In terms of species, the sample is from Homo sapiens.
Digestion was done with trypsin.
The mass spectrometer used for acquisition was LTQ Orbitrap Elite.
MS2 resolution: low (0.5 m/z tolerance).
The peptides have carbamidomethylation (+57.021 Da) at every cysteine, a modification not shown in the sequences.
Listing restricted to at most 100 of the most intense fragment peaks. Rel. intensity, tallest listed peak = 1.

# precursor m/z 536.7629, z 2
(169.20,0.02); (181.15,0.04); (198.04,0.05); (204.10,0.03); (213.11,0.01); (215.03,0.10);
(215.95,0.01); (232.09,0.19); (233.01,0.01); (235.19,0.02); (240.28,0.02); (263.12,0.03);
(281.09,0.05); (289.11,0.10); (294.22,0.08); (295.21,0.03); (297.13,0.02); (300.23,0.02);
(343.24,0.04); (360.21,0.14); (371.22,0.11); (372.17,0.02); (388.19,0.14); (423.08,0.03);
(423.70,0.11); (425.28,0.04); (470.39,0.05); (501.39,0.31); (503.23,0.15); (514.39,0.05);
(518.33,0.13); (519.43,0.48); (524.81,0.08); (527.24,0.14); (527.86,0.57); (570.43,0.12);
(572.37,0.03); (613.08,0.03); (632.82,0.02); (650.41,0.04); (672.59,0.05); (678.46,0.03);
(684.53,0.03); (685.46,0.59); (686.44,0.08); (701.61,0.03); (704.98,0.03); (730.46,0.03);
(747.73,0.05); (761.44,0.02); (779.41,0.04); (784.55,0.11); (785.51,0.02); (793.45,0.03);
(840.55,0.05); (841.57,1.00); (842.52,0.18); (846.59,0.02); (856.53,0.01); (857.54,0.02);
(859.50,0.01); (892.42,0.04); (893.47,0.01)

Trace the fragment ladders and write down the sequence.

Neutral precursor mass: 1071.511 Da, from m/z 536.7629 at charge 2+.

y ladder from the C-terminus, baseline water + proton = 19.018:
y(n) 181.15: +162.13 = a gap, left open
y(n) 294.22: +113.07 = L/I
y(n) 570.43: +276.21 = a gap that could be E + F, or E + M(+15.99), or L/I + Y
y(n) 685.46: +115.03 = D
y(n) 784.55: +99.09 = V
y(n) 841.57: +57.02 = G
MH+ minus the last y ion: 230.95 = a gap that could be A + C(+57.02)

b ions read from the N-terminal end; the starting point is a proton (1.007):
b2 232.09: +231.08 = a gap that could be A + C(+57.02)
b3 289.11: +57.02 = G
b4 388.19: +99.08 = V
b5 503.23: +115.04 = D
b6 650.41: +147.18 = F
b7 779.41: +129.00 = E
b8 892.42: +113.01 = L/I
Step from the last b ion to MH+ less water: 162.09 = a gap, left open

Sequence with mass gaps: [231.08 Da]GVDFEL[162.13 Da]. I and L are not distinguished.

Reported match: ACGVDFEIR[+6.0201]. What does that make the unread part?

231.08 = AC[+57.0215] (calculated 231.068)
162.13 = R[+6.0201] (calculated 162.121)
The peptide's calculated mass is 1071.511 Da.

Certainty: very high, 99%
Assigned peaks:
m/z 181.15: y1
m/z 294.22: y2
m/z 570.43: y4
m/z 685.46: y5
m/z 343.24: y5(2+)
m/z 784.55: y6
m/z 841.57: y7
m/z 501.39: y8(2+)
m/z 232.09: b2
m/z 289.11: b3
m/z 388.19: b4
m/z 503.23: b5
m/z 650.41: b6
m/z 779.41: b7
m/z 892.42: b8
m/z 371.22: b4-17
m/z 761.44: b7-18
m/z 204.10: a2
m/z 360.21: a4
m/z 527.86: parent-18(2+)
m/z 372.17: b4-17 M+1
m/z 686.44: y5 M+1
m/z 785.51: y6 M+1
m/z 842.52: y7 M+1
m/z 893.47: b8 M+1